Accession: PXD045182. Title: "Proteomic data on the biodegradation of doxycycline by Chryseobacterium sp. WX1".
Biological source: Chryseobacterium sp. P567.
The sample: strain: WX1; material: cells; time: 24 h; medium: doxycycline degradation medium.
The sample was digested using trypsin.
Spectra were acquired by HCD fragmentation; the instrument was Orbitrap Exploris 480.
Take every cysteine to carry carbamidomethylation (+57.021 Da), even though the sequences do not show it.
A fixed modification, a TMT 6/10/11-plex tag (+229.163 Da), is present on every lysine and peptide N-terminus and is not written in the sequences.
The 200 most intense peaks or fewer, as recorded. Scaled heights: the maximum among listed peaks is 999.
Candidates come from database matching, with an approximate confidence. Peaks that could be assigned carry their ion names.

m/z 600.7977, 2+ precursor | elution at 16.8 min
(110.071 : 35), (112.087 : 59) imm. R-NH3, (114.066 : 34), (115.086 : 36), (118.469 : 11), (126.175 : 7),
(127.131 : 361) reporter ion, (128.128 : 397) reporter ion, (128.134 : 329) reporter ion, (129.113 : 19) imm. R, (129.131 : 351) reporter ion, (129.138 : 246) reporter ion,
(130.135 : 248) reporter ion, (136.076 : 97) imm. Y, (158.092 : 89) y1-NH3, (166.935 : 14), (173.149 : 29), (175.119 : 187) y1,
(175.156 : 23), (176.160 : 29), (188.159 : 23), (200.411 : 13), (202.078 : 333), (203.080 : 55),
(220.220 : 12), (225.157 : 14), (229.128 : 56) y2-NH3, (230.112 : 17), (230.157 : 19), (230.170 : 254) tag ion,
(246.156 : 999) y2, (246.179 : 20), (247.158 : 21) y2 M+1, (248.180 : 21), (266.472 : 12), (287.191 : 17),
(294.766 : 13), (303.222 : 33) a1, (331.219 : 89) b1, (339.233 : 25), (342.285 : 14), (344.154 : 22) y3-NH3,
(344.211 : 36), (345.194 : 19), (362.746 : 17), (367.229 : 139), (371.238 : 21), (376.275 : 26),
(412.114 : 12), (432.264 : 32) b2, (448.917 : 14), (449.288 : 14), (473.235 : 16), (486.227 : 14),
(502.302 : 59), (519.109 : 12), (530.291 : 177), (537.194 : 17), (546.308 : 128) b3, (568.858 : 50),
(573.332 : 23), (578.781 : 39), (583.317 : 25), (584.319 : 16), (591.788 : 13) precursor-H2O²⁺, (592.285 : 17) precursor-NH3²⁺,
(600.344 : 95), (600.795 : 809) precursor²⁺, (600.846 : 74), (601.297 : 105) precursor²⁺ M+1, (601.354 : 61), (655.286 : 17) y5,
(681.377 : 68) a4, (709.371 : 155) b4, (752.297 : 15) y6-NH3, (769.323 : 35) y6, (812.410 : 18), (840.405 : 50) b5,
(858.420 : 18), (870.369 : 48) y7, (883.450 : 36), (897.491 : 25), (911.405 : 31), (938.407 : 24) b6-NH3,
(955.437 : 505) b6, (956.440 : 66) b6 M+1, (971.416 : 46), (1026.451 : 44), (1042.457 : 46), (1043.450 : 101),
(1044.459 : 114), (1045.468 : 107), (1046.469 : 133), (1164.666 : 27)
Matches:
  TTNYMDAR (very high, 99%)
Mods: only the fixed ones
Formula: C47[13C]4H82N13[15N]O17S
Monoisotopic mass: 1199.5808 Da
Error: +0.1 ppm
Bond coverage: 7 of 7
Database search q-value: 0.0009
Precursor neutral mass: 1199.581 Da
Peptide ends: one end was not made by the enzyme
Order not shown by the fragments: none